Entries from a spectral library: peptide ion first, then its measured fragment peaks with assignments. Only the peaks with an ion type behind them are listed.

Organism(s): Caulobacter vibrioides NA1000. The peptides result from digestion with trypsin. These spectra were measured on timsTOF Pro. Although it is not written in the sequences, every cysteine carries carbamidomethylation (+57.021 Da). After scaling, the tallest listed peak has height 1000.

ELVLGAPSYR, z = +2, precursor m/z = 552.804
243.130   31 = b2
324.192   40 = b3-H2O
339.202   30 = internal-LGAP
494.293   32 = b5-H2O
505.234   84 = y4-NH3
522.264   268 = y4
576.272   30 = y5-NH3
593.306   67 = y5
650.323   1000 = y6
763.407   578 = y7
862.479   202 = y8
Assignment confidence: secure